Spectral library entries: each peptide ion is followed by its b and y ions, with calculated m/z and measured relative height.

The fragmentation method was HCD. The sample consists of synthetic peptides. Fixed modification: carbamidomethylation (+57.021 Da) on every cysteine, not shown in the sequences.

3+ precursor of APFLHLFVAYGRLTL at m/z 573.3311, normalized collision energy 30
132.102	36	y1
169.097	13	b2
316.166	5	b3
340.200	7	b6++
361.713	10	y6++
413.734	19	b7++
429.250	5	b4
463.268	11	b8++
498.787	4	b9++
559.356	53	y5
566.309	11	b5
645.372	6	y11++
679.393	15	b6
722.420	72	y6
775.448	9	y13++
793.457	100	y7
793.946	4	b14++
823.974	10	y14++
826.461	21	b7
892.525	26	y8
925.529	14	b8
996.567	8	b9
1039.594	15	y9
1152.678	4	y10

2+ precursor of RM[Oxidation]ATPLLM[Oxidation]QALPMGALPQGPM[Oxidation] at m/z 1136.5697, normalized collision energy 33
166.053	5	y1
263.106	32	y2
320.127	50	y3
375.181	1	b3
448.186	3	y4
476.229	5	b4
545.239	100	y5
573.294	6	b10++
629.836	1	b11++
658.323	8	y6
686.365	2	b6
786.381	1	y8
799.449	3	b7
807.912	2	b15++
946.485	2	b8
1014.475	10	y10
1074.543	1	b9
1145.581	3	b10
1258.665	16	b11
1614.816	1	b15
1727.901	10	b16

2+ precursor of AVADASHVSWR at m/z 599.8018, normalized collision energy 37
171.113	86	b2
175.119	31	y1
242.150	11	b3
342.682	34	y5++
357.177	10	b4
361.198	8	y2
386.198	14	y6++
421.717	18	y7++
448.230	54	y3
479.230	16	y8++
514.749	24	y9++
515.246	8	b6
547.299	58	y4
564.283	6	y10++
652.305	2	b7
684.358	47	y5
771.390	61	y6
842.427	72	y7
957.454	51	y8
1028.491	100	y9
1127.559	2	y10

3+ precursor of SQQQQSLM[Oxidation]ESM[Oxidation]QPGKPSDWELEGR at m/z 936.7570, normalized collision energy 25
175.119	2	y1
216.098	100	b2
232.140	19	y2
344.156	60	b3
361.183	22	y3
472.215	43	b4
474.267	8	y4
544.754	10	y9++
600.274	31	b5
603.310	5	y5
608.801	6	y10++
637.312	5	y11++
685.839	95	y12++
687.306	11	b6
749.868	8	y13++
789.389	22	y6
800.390	6	b7
823.386	11	y14++
860.885	2	b15++
866.902	27	y15++
904.416	7	y7
909.411	3	b16++
931.423	78	y16++
947.425	5	b8
991.448	2	y8
1004.941	49	y17++
1010.441	2	b18++
1061.483	30	y18++
1076.468	4	b9
1088.501	67	y9
1104.999	82	y19++
1163.500	2	b10
1169.028	48	y20++
1224.544	18	b21++
1233.057	35	y21++
1273.617	2	y11
1289.065	20	b22++
1297.087	27	y22++
1310.535	2	b11
1370.670	13	y12
1438.594	8	b12

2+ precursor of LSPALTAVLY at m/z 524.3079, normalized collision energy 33
182.081	100	y1
201.123	15	b2
295.165	77	y2
369.213	14	b4
482.297	9	b5
583.345	6	b6
654.382	28	b7
753.451	20	b8

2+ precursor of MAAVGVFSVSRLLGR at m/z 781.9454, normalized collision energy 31
175.119	59	y1
203.085	24	b2
232.140	14	y2
274.122	100	b3
373.190	20	b4
430.212	21	b5
458.309	12	y4
529.280	23	b6
567.343	8	y10++
595.854	15	y11++
645.388	18	y12++
676.349	8	b7
680.907	28	y13++
763.381	15	b8
887.542	12	y8
1034.611	26	y9
1105.582	10	b11
1190.700	25	y11
1331.750	13	b13
1388.772	28	b14

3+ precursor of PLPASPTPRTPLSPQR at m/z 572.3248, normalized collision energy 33
175.119	5	y1
211.144	11	b2
400.230	2	y3
625.354	16	y11++
668.870	22	y12++
704.389	17	y13++
752.915	100	y14++
809.457	3	y15++

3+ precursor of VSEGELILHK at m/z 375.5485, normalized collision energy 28
147.113	22	y1
187.108	17	b2
199.132	2	y3++
255.674	4	y4++
284.172	50	y2
312.216	7	y5++
373.172	3	b4
376.737	2	y6++
397.256	65	y3
405.248	24	y7++
469.769	17	y8++
502.214	5	b5
510.340	43	y4
513.285	67	y9++
615.298	3	b6
623.424	39	y5
752.466	8	y6
809.488	100	y7

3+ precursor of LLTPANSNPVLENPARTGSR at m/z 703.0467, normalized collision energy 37
175.119	13	y1
227.175	44	b2
319.172	5	y3
328.223	7	b3
420.220	6	y4
429.731	9	y8++
550.794	5	y10++
648.855	77	y12++
705.876	20	y13++
749.392	31	y14++
806.414	38	y15++
841.932	52	y16++
890.458	100	y17++
940.982	25	y18++